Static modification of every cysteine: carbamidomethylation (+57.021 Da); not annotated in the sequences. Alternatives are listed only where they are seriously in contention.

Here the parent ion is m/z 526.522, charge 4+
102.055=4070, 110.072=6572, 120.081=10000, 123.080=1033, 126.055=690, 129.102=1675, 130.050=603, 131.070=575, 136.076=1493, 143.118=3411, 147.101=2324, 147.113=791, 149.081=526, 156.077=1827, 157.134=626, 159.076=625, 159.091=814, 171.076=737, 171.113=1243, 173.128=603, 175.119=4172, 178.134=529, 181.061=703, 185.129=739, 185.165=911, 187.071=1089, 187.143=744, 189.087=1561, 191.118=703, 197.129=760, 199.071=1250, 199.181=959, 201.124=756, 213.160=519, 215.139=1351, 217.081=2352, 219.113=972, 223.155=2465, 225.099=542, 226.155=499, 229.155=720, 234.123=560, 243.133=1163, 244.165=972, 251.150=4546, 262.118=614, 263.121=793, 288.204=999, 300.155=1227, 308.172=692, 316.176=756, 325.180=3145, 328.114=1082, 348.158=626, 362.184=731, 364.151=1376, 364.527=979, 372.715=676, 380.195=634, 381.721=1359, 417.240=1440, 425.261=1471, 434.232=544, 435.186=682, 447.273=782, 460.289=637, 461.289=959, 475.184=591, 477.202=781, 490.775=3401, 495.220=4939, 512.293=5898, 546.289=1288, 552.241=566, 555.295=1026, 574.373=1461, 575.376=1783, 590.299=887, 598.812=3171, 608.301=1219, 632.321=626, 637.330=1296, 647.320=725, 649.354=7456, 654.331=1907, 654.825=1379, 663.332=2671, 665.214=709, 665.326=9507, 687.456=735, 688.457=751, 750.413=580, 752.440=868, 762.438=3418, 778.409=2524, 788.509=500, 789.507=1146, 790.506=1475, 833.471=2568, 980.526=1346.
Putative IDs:
* HLEDLGLESEFALHSHIR | 99%
PTMs: none; Molecular formula: C93H143N27O29; Share of listed intensity explained: 73%; Bonds covered: 16 of 17; Protein match: Elongation factor 3 (CHLRE_04g222700v5, A8ISZ1); Residues: 891-908
Identified fragments:
175.119 → y1
288.204 → y2
425.261 → y3
512.293 → y4
649.354 → y5
325.180 → y5 2+
762.438 → y6
381.721 → y6 2+
833.471 → y7
417.240 → y7 2+
490.775 → y8 2+
555.295 → y9 2+
598.812 → y10 2+
663.332 → y11 2+
251.150 → b2
380.195 → b3
495.220 → b4
608.301 → b5
665.326 → b6
778.409 → b7
632.321 → y5-NH3
316.176 → y5-H2O 2+
372.715 → y6-H2O 2+
546.289 → y9-H2O 2+
654.331 → y11-H2O 2+
654.825 → y11-NH3 2+
362.184 → b3-H2O
590.299 → b5-H2O
647.320 → b6-H2O
223.155 → a2
637.330 → a6
750.413 → a7
143.118 → int. LG-CO
157.134 → int. AL-CO
171.113 → int. LG
185.129 → int. AL
189.087 → int. ES-CO
191.118 → int. FA-CO
199.071 → int. ES-H2O
215.139 → int. LE-CO
217.081 → int. ES
219.113 → int. FA
225.099 → int. HS
243.133 → int. LE
300.155 → int. GLE
348.158 → int. EFA
364.151 → int. SEF
435.186 → int. SEFA
102.055 → E immonium
110.072 → H immonium
120.081 → F immonium

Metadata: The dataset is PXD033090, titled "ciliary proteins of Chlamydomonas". This sample is of Chlamydomonas reinhardtii origin. Cilia isolated by pH shock deciliation and sucrose gradient; RIPA lysis, acetone precipitation, reduction/alkylation, trypsin digestion in SDC; nano-LC C18 (EASY-nLC1200) on Q Exactive HF-X, DDA top 20 HCD; label-free quantification. Sample details: strain: 21gr (CC-1690, mt+); genotype: wild type; material: cilia. Protease for the digest: trypsin. Acquired with HCD fragmentation.